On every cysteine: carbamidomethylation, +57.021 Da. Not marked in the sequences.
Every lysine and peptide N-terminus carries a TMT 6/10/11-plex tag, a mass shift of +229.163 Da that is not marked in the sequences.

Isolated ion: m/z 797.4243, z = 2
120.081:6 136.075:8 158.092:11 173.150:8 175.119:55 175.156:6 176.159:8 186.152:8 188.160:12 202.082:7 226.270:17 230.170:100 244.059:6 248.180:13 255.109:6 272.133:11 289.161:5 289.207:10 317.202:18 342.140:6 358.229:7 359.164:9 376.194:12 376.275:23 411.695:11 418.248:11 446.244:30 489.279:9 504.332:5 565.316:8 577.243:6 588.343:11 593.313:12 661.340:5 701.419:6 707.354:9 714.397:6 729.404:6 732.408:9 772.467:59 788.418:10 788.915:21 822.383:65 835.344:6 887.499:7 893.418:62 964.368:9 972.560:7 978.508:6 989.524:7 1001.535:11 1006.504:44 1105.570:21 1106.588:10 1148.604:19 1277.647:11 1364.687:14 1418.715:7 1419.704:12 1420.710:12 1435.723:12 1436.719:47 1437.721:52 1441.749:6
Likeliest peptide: SEFNDAIVISNR
Certainty: near certain
PTMs: only the fixed ones | Formula: C66[13C]4H113N18[15N]O23 | Precursor error: -1.3 ppm | Matched intensity: 64% | Bond coverage: 11 of 11 | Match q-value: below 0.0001 | Protein match: Neuralized-like protein 4 (NEURL4, Q96JN8) | Measured neutral mass: 1592.834 Da
Peak assignments:
- 120.081: imm F
- 158.092: y1-NH3
- 175.119: y1
- 202.082: internal SN
- 230.170: whole tag
- 272.133: y2-NH3
- 289.161: y2
- 289.207: a1
- 317.202: b1
- 359.164: y3-NH3
- 376.194: y3
- 418.248: a2
- 446.244: b2
- 489.279: y4
- 565.316: a3
- 588.343: y5
- 593.313: b3
- 707.354: b4
- 772.467: y7
- 788.418: precursor-H2O++
- 788.915: precursor-NH3++
- 822.383: b5
- 887.499: y8
- 893.418: b6
- 978.508: a7
- 1001.535: y9
- 1006.504: b7
- 1105.570: b8
- 1148.604: y10
- 1277.647: y11

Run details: Biological source: Homo sapiens. Recorded for this sample: strain: SaOS-2; material: osteosarcoma cells; tmt mix: MST4 overexpression and empty vector control, three replicates each. Protein digestion was performed with trypsin. Measured on Orbitrap Fusion (HCD).